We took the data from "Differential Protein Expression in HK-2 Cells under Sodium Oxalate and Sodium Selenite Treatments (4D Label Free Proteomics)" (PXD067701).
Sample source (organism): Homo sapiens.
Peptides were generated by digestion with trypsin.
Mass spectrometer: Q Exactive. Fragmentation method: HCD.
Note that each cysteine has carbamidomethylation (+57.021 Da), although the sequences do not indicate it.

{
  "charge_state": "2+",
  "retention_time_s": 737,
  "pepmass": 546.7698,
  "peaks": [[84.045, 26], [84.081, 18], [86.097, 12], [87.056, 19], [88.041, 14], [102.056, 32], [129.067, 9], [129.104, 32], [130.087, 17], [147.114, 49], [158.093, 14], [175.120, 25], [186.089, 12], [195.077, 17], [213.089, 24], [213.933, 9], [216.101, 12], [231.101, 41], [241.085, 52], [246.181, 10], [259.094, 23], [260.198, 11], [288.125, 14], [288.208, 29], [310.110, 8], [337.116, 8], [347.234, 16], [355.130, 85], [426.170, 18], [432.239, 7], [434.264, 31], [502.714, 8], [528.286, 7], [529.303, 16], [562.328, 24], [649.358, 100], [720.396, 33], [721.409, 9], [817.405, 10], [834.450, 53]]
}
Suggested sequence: EENASQSTVK, 99%
Modifications: none; Elemental formula: C43H73N13O20; Intensity explained: 76%; Cleavages seen: 8 of 9; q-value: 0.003; From protein: Interleukin enhancer-binding factor 2 (ILF2, Q12905); Precursor neutral mass: 1091.525 Da; Order not fixed by the main ion series: none
Explained peaks:
ion	m/z
imm. E-H2O	84.045
imm. K-NH3	84.081
imm. N	87.056
a1	102.056
y1-H2O	129.104
y1-NH3	130.087
y1	147.114
NA-CO internal	158.093
NA internal	186.089
SQ internal	216.101
a2	231.101
b2-H2O	241.085
y2	246.181
b2	259.094
y3	347.234
b3-H2O	355.130
b4-H2O	426.170
y4	434.264
y5	562.328
y6	649.358
y7	720.396
y8-NH3	817.405
y8	834.450